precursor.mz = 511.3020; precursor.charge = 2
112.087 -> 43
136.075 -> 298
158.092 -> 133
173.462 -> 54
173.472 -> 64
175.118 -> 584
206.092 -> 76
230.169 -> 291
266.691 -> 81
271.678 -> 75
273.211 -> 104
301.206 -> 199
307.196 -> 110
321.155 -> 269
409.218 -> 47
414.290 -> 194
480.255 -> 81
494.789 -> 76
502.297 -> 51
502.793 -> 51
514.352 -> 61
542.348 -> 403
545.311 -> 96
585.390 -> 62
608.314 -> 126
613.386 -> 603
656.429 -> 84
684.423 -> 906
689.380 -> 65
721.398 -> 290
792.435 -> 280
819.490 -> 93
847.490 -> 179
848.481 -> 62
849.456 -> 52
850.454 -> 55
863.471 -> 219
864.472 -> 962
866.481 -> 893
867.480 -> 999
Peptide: [+229.1629]-ALQAAYR [very strong]
Chemical formula: C43[13C]4H77N12[15N]O12
Error: -2.4 ppm
Bond coverage: 6 of 6
Protein match: NADH dehydrogenase [ubiquinone] iron-sulfur protein 5 (CTHT_0065020, G0SG48)
Position in protein: 62-68
Precursor neutral mass: 1020.589 Da
Fragment assignments:
- 112.087: imm R-NH3
- 136.075: imm Y
- 158.092: y1-NH3
- 175.118: y1
- 230.169: whole tag
- 273.211: a1
- 301.206: b1
- 321.155: y2-NH3
- 409.218: y3
- 414.290: b2
- 480.255: y4
- 502.297: precursor-H2O++
- 502.793: precursor-NH3++
- 514.352: a3
- 542.348: b3
- 585.390: a4
- 608.314: y5
- 613.386: b4
- 656.429: a5
- 684.423: b5
- 721.398: y6
- 819.490: a6
- 847.490: b6

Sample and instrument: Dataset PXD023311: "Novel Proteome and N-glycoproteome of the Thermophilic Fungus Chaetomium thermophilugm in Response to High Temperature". The biological source of the sample is Thermochaetoides thermophila. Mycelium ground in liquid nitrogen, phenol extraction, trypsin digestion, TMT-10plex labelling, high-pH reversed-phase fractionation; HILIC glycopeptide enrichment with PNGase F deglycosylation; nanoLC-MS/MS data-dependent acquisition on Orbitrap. The proteins were cleaved with trypsin. The spectra come from Q Exactive Plus, and fragmentation was by HCD.